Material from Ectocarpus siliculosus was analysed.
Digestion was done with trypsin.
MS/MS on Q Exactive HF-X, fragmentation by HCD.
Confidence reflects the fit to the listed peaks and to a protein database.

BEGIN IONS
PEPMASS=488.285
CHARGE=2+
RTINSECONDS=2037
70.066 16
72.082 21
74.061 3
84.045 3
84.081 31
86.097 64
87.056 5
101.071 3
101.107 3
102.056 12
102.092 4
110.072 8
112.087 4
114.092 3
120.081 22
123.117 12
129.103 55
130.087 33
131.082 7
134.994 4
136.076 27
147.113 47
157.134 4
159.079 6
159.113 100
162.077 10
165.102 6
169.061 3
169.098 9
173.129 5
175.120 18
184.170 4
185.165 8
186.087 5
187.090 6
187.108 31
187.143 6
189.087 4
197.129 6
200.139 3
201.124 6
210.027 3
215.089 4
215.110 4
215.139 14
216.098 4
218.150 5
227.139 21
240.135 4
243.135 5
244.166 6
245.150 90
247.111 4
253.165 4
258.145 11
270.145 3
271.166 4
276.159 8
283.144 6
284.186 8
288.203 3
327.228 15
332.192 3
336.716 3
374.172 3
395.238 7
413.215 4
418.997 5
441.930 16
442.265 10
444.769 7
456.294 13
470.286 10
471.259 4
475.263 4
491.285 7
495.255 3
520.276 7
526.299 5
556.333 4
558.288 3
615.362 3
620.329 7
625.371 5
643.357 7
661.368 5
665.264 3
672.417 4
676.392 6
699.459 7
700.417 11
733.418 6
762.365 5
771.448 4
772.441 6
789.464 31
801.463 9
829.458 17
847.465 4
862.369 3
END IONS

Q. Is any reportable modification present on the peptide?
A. No modification to report.

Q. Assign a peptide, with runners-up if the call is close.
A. SVLRPFEK
Conf.: probable

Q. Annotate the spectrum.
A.
| m/z | ion |
|---|---|
| 147.11 | y1+ |
| 276.16 | y2+ |
| 520.28 | y4+ |
| 789.46 | y6+ |
| 395.24 | y6++ |
| 444.77 | y7++ |
| 187.11 | b2+ |
| 456.29 | b4+ |
| 700.42 | b6+ |
| 829.46 | b7+ |
| 129.10 | y1-H2O+ |
| 130.09 | y1-NH3+ |
| 258.15 | y2-H2O+ |
| 771.45 | y6-H2O+ |
| 772.44 | y6-NH3+ |
| 169.10 | b2-H2O+ |
| 159.11 | a2+ |
| 672.42 | a6+ |
| 801.46 | a7+ |
| 374.17 | internal PFE |
| 70.07 | imm(P) |
| 72.08 | imm(V) |
| 84.05 | imm(E-H2O) |
| 84.08 | imm(K-NH3) |
| 86.10 | imm(L/I) |
| 101.11 | imm(K) |
| 102.06 | imm(E) |
| 112.09 | imm(R-NH3) |
| 120.08 | imm(F) |

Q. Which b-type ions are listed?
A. b2, b4, b6 and b7.

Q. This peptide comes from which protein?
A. Tic22-like (Esi_0371_0006, D7FZH1), residues 157 to 164.

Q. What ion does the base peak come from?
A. Peak m/z 159.113 -> a2+: the first 2 residues (SV), charge 1+, minus CO.

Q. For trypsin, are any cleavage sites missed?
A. There are none.